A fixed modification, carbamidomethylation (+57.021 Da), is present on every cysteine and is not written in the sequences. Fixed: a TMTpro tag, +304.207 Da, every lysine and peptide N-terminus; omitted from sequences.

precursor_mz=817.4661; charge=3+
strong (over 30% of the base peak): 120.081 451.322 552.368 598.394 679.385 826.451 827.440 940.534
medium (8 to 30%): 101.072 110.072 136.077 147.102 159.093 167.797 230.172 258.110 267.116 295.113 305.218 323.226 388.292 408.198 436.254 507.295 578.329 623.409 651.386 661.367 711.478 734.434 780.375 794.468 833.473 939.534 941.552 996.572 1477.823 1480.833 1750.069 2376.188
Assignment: MAATFIGNSTAIQELFK (secure)
PTMs: only the fixed ones; Molecular formula: C99[13C]14H182N22[15N]4O31S; Monoisotopic mass: 2449.3536 Da; Precursor error: +9.3 ppm; Matched intensity: 57%; Bond coverage: 10 of 16; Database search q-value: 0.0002; From protein: Tubulin beta-4A chain (Tubb4a, Q9D6F9); Position in protein: 363-379; Residues the ladder does not order: N8-E14
Interpreted peaks:
  101.07 immonium Q
  120.08 immonium F
  258.11 internal QE
  305.22 tag ion
  436.25 b1
  451.32 y1
  507.30 b2
  578.33 b3
  598.39 y2
  651.39 a4
  661.37 b4-H2O
  679.39 b4
  711.48 y3
  826.45 b5
  939.53 b6
  940.53 b6 isotope
  996.57 b7

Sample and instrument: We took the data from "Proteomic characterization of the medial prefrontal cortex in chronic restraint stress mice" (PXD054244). Sample organism: Mus musculus. Recorded for this sample: material: medial prefrontal cortex. The protease used was trypsin. Instrument of acquisition: Orbitrap Fusion Lumos.